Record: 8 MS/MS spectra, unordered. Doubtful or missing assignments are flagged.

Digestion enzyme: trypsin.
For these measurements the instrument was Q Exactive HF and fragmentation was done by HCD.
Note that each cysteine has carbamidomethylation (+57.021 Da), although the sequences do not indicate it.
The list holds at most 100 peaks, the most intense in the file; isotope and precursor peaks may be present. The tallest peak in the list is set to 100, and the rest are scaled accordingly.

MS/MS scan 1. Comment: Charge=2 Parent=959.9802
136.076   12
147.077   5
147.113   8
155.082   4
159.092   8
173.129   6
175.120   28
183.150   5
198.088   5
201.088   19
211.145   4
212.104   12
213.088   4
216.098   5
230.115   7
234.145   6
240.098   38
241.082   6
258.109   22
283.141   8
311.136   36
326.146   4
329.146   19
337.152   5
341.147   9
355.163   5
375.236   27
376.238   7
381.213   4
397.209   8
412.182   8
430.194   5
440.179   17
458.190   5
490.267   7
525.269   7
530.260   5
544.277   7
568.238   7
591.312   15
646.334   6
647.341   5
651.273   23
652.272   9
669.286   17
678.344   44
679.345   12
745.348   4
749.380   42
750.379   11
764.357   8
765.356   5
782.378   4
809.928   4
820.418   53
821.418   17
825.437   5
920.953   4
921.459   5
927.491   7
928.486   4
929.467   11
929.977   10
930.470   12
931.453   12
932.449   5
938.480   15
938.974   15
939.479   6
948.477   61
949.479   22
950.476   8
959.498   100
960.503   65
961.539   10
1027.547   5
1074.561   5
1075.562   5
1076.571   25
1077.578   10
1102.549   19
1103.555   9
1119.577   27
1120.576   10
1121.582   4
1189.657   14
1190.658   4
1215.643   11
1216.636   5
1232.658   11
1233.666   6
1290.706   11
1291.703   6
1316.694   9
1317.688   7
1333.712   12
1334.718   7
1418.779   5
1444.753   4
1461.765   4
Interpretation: EQAEQTLK(+43.01)QAASTDSLR
Confidence: fairly high, 90%
Formula: C77H131N25O32 | Precursor mass error: +3.5 ppm | Cleavages seen: 14 of 16 | Source protein: Dachshund homolog 1 (DACH1, Q9UI36) | Location: 704-720
Interpreted peaks: 948.477 y9, 820.418 y8, 678.344 y6, 749.380 y7, 240.098 b2-H2O, 311.136 b3-H2O, 175.120 y1, 1119.577 y10, 375.236 y3, 949.479 y9 iso1, 258.109 b2, 329.146 b3, 1102.549 y10-NH3, 201.088 int AE, 669.286 b6-H2O, 821.418 y8 iso1, 440.179 b4-H2O, 591.312 y5, 1333.712 y12, 679.345 y6 iso1, 931.453 y9-NH3, 1215.643 y11-NH3, 1232.658 y11, 750.379 y7 iso1, 1120.576 y10 iso1, 1316.694 y12-NH3, 1103.555 y10-NH3 iso1, 950.476 y9 iso2, 764.357 b14-NH3 2+, 568.238 b5-H2O, 230.115 a2, 490.267 y4, 376.238 y3 iso1, 1334.718 y12 iso1, 1317.688 y12-NH3 iso1, 1233.666 y11 iso1, 241.082 b2-NH3, 430.194 a4, 932.449 y9-NH3 iso1, 1216.636 y11-NH3 iso1, 458.190 b4, 1461.765 y13, 1121.582 y10 iso2, 1444.753 y13-NH3

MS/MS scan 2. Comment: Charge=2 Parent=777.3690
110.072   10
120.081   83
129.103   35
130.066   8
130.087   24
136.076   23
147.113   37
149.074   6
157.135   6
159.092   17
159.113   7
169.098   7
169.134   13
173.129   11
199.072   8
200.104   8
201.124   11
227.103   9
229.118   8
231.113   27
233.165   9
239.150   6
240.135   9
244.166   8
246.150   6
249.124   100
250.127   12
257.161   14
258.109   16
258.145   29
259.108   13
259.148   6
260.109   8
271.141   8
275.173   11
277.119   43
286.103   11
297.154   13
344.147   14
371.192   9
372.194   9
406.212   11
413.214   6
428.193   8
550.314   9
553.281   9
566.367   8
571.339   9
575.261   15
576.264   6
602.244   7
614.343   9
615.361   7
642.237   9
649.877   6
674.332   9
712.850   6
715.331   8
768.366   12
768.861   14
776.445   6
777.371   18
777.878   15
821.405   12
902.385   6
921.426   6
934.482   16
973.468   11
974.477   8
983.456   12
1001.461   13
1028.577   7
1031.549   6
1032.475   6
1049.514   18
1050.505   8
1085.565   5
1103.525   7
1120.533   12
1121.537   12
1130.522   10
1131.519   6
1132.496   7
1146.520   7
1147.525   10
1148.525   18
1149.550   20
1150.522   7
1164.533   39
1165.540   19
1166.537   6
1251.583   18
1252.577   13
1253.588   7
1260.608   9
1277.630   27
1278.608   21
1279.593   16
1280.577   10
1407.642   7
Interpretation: EFLDDLFVFMQK with a sodium ion in place of a proton (+21.982 Da); the site is not settled
Confidence: fairly high, 90%
Source protein: AT-rich interactive domain-containing protein 3B (ARID3B, Q8IVW6) | Location: 220-231
Interpreted peaks: 249.124 a2, 120.081 F immonium, 277.119 b2, 1164.533 y9, 147.113 y1, 129.103 y1-H2O, 258.145 y2-NH3, 1277.630 y10, 130.087 y1-NH3, 1165.540 y9 iso1, 1049.514 y8, 777.371 prec 2+, 1251.583 a10, 1148.525 b9, 1279.593 b10, 777.878 prec 2+ iso1, 257.161 y2-H2O, 768.861 prec-NH3 2+, 1001.461 b8, 1252.577 a10 iso1, 259.108 b2-H2O, 768.366 prec-H2O 2+, 250.127 a2 iso1, 1120.533 a9, 983.456 b8-H2O, 1121.537 a9 iso1, 973.468 a8, 275.173 y2, 406.212 y3, 201.124 int LD-CO, 1130.522 b9-H2O, 1147.525 y9-NH3, 372.194 b3-H2O, 1260.608 y10-NH3, 553.281 y4, 642.237 b5, 974.477 a8 iso1, 260.109 int MQ, 229.118 int LD, 1407.642 b11, 1146.520 y9-H2O, 1253.588 a10 iso2, 1131.519 b9-H2O iso1, 902.385 b7, 1166.537 y9 iso2, 1032.475 y8-NH3, 712.850 y11 2+, 259.148 y2-NH3 iso1

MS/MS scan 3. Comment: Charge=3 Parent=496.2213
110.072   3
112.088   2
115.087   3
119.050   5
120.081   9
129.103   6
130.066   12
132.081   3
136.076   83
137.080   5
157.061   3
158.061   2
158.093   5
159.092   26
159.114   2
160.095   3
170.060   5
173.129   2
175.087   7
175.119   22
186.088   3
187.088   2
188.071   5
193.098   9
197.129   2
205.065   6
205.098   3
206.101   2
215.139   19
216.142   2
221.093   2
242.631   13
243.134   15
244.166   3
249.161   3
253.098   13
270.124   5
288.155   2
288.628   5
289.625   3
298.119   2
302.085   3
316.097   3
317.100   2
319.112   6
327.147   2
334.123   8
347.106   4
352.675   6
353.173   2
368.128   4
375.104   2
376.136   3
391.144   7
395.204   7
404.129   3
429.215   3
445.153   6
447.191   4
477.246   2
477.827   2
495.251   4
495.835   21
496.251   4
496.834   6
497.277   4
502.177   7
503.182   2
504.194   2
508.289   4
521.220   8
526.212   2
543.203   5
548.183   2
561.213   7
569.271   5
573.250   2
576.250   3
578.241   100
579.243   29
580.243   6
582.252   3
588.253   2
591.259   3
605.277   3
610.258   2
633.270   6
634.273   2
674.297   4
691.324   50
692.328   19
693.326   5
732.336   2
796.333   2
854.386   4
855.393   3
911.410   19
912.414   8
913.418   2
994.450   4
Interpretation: unassigned

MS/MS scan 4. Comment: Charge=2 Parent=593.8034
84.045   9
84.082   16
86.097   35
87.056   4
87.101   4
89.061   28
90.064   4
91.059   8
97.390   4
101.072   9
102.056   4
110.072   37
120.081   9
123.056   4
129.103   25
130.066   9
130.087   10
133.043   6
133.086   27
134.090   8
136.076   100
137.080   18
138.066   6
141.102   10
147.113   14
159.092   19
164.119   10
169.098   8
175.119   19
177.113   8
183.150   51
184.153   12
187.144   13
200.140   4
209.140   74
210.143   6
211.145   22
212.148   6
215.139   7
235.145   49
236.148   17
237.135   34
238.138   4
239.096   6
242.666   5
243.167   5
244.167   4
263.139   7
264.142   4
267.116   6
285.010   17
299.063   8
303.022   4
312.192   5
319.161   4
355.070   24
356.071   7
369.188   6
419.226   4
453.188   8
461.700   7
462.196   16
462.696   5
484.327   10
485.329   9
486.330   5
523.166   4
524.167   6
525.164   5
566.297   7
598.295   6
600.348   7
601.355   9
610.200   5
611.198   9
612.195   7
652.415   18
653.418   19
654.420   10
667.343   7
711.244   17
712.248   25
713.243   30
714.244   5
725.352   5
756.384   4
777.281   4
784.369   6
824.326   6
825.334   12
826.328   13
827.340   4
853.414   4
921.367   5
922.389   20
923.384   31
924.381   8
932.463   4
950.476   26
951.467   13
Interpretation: HVPWTFGGGTK
Confidence: fairly high, 95%
Formula: C56H79N15O14 | Precursor mass error: -0.7 ppm | Cleavages seen: 6 of 10 | Specificity: one end was not made by the enzyme
Interpreted peaks: 209.140 a2, 110.072 H immonium, 237.135 b2, 950.476 y9, 129.103 y1-H2O, 159.092 W immonium, 84.082 K-NH3 immonium, 147.113 y1, 130.087 y1-NH3, 120.081 F immonium, 667.343 y7, 566.297 y6, 210.143 a2 iso1, 238.138 b2 iso1, 419.226 y5, 853.414 y8, 932.463 y9-H2O

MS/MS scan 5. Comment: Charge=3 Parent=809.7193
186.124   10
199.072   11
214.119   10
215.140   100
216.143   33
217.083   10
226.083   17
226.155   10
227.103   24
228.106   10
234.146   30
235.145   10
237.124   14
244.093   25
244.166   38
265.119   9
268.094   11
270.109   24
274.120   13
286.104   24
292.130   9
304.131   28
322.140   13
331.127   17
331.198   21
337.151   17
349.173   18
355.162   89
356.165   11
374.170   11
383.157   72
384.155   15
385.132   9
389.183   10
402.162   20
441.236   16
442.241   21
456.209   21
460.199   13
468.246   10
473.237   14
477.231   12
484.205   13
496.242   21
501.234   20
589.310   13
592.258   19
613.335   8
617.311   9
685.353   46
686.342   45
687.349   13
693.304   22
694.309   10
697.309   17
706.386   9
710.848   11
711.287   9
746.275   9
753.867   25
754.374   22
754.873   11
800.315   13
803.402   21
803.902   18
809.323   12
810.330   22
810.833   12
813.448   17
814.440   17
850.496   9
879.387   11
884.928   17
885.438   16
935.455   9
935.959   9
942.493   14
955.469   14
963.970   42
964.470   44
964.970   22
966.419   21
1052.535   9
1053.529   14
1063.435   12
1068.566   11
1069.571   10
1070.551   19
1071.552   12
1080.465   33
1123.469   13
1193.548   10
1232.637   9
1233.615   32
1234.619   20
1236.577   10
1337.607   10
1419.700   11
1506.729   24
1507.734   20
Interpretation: ASENVGTYVSWYQQ(+0.98)KPEQSPK
Confidence: fairly high, 85%
Close rivals: ASENVGTYVSWYQQKPEQ(+0.98)SPK - very low, 10%
Same sequence; the site is what is uncertain.
Formula: C108H159N27O37 | Precursor mass error: -1.2 ppm | Cleavages seen: 14 of 20
Interpreted peaks for the leading candidate: 355.162 int PEQ, 685.353 y6, 964.470 y16 2+ iso1, 963.970 y16 2+, 244.166 y2, 1233.615 y10, 304.131 int GTY-H2O, 753.867 y12 2+, 270.109 b3-H2O, 1506.729 y12, 754.374 y12 2+ iso1, 964.970 y16 2+ iso2, 803.402 y13 2+, 331.198 y3, 402.162 b4, 1234.619 y10 iso1, 1507.734 y12 iso1, 501.234 b5, 1070.551 y9, 803.902 y13 2+ iso1, 331.127 int SEN, 813.448 y7, 337.151 int PEQ-H2O, 884.928 y14 2+, 885.438 y14 2+ iso1, 384.155 b4-H2O, 1053.529 y9-NH3, 942.493 y8, 473.237 a5, 322.140 int GTY, 484.205 b5-NH3, 1071.552 y9 iso1, 1419.700 y11, 356.165 int PEQ iso1, 374.170 a4, 754.873 y12 2+ iso2, 226.155 y2-H2O, 935.959 y15 2+ iso1, 1052.535 y9-H2O, 935.455 y15 2+, 617.311 y10 2+

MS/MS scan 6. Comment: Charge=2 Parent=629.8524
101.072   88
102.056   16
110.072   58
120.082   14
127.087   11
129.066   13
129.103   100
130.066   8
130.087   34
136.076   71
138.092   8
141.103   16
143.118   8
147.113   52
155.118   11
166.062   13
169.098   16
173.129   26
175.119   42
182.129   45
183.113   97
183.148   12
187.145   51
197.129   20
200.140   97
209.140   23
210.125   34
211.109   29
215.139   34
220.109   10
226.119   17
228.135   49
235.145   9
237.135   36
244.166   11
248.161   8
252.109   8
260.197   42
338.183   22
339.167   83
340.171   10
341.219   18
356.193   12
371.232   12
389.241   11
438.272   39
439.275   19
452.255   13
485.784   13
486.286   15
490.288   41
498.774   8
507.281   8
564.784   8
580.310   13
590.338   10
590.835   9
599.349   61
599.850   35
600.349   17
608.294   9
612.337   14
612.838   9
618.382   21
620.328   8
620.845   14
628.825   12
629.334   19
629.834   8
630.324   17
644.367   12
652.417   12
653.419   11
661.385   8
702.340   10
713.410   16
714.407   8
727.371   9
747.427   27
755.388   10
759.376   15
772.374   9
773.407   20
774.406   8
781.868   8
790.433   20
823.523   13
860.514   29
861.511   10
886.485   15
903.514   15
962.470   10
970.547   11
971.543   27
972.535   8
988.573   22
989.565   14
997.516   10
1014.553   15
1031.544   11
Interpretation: QVQLEK(+43.01)TELK
Confidence: fairly high, 90%
Formula: C54H95N15O19 | Precursor mass error: -2.1 ppm | Cleavages seen: 8 of 9 | Source protein: Dachshund homolog 1 (DACH1, Q9UI36) | Location: 642-651
Interpreted peaks: 129.103 y1-H2O, 200.140 a2, 101.072 a1, 339.167 b3-NH3, 147.113 y1, 228.135 b2, 260.197 y2, 490.288 y4, 210.125 b2-H2O, 130.087 y1-NH3, 211.109 b2-NH3, 338.183 b3-H2O, 773.407 y6-NH3, 790.433 y6, 341.219 int VQL, 102.056 E immonium, 1014.553 y8-NH3, 903.514 y7, 886.485 y7-NH3, 620.845 prec-H2O 2+, 580.310 b5-H2O, 644.367 y5-NH3, 371.232 y3-H2O, 356.193 b3, 389.241 y3, 340.171 b3-NH3 iso1, 774.406 y6-NH3 iso1, 661.385 y5, 507.281 y8-H2O 2+

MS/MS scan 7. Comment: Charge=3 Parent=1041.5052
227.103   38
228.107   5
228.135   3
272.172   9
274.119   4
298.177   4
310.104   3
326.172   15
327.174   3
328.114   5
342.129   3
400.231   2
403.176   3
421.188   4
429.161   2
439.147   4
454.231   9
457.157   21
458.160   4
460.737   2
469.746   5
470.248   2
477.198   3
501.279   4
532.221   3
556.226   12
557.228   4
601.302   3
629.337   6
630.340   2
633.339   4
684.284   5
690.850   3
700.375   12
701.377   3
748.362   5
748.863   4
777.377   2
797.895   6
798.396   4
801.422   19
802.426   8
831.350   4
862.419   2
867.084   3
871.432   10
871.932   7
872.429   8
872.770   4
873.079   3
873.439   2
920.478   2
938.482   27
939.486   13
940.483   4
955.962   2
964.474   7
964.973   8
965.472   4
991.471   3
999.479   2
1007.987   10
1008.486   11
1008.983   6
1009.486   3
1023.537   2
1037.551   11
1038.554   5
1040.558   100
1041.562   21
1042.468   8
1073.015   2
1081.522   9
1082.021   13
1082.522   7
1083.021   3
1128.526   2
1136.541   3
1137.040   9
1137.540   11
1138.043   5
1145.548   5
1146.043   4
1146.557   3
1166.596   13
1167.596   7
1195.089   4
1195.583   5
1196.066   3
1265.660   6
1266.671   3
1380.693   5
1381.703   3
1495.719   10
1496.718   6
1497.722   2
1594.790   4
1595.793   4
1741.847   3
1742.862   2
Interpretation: unassigned

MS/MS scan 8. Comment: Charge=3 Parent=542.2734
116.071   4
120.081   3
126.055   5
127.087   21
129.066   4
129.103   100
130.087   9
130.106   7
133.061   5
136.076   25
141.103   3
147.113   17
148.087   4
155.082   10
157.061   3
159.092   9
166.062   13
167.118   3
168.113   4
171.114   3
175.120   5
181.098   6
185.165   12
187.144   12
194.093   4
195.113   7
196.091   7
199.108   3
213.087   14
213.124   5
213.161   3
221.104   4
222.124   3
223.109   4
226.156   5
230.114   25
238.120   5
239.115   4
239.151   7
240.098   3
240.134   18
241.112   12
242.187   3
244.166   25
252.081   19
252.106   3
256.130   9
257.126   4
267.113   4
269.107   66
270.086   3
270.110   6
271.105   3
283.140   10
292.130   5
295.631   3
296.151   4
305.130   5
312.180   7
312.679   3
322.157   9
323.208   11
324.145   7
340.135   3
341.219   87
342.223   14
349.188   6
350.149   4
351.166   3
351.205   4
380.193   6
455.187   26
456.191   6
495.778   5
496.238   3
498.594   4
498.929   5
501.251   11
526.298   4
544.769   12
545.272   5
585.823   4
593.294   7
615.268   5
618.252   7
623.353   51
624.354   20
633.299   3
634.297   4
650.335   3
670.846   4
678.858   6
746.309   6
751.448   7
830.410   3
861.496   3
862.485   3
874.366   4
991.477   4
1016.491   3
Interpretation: MHWYQQKPGQPPK
Confidence: high, 99%
Formula: C75H109N21O18S | Precursor mass error: +0.2 ppm | Cleavages seen: 11 of 12 | Specificity: one end was not made by the enzyme
Interpreted peaks: 129.103 y1-H2O, 341.219 y3, 269.107 b2, 623.353 y6, 455.187 b3, 244.166 y2, 136.076 Y immonium, 127.087 int PG-CO, 624.354 y6 iso1, 147.113 y1, 342.223 y3 iso1, 241.112 a2, 323.208 y3-H2O, 155.082 int PG, 283.140 int PGQ, 159.092 W immonium, 322.157 int WY-CO, 130.087 y1-NH3, 324.145 int HW, 751.448 y7, 312.180 y6 2+, 618.252 b4, 130.106 y1-H2O iso1, 195.113 int PP, 380.193 int PGQP, 270.110 b2 iso1, 746.309 b5, 456.191 b3 iso1, 678.858 y11 2+, 226.156 y2-H2O, 498.929 y12 3+ iso1, 495.778 y9-NH3 2+, 615.268 int HWYQ, 292.130 int YQ, 296.151 int HW-CO, 526.298 y5, 257.126 int QQ, 498.594 y12 3+, 350.149 int WY, 874.366 b6, 585.823 y10 2+, 171.114 y3 2+, 312.679 y6 2+ iso1, 862.485 y8-NH3, 167.118 int PP-CO